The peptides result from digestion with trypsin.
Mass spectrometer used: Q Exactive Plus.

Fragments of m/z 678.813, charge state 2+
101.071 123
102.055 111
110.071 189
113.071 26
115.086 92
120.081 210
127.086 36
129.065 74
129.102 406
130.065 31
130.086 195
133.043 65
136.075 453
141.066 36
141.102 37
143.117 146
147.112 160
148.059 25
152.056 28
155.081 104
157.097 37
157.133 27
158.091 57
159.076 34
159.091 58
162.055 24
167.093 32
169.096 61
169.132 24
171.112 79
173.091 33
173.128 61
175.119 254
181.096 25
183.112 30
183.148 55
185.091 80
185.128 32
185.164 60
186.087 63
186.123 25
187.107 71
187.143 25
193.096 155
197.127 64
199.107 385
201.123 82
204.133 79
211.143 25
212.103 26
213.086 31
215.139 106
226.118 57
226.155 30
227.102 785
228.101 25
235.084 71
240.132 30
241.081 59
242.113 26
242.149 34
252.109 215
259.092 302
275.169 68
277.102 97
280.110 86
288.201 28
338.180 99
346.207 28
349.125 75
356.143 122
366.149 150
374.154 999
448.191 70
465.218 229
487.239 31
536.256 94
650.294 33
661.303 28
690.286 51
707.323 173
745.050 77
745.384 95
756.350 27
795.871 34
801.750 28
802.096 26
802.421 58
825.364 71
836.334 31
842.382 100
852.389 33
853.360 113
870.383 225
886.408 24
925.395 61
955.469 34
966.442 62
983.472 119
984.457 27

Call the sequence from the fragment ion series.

Precursor m/z 678.813 at 2+ works out to 1355.611 Da neutral mass.

y series from the C-terminal end, starting value H2O + H+ (19.018):
y1 148.059: +129.041 = E
y2 277.102: +129.043 = E
y3 374.154: +97.052 = P
y4 487.239: +113.085 = L/I
The last y ion falls 869.38 short of MH+, which corresponds to a gap, left open

b ions: N-terminus first, starting mass one proton (1.007):
b2 252.109: +251.102 = maybe H + N; order not shown
b3 366.149: +114.040 = N
b4 465.218: +99.069 = V
b5 536.256: +71.038 = A
b6 650.294: +114.038 = N
b7 707.323: +57.029 = G
b8 870.383: +163.060 = Y
b9 983.472: +113.089 = L/I
Final b -> MH+ less water: 355.14 = a gap, left open

So far the sequence reads <gap 251.102>NVANGYLPEE, with masses in place of the unread parts. Leu and Ile weigh the same, so both are written L.

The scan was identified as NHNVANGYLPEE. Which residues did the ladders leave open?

Gap 251.102 -> NH (251.102)
Total: 1355.611 Da calculated, 1355.611 Da from the precursor.

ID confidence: 99%
Fragment assignments:
374.154	y3
136.075	imm. Y
259.092	y2-H2O
465.218	b4
870.383	b8
252.109	b2
110.071	imm. H
707.323	b7
366.149	b3
356.143	y3-H2O
983.472	b9
853.360	b8-NH3
102.055	imm. E
842.382	a8
277.102	y2
536.256	b5
349.125	b3-NH3
235.084	b2-NH3
448.191	b4-NH3
966.442	b9-NH3
690.286	b7-NH3
955.469	a9
852.389	b8-H2O
650.294	b6
487.239	y4
148.059	y1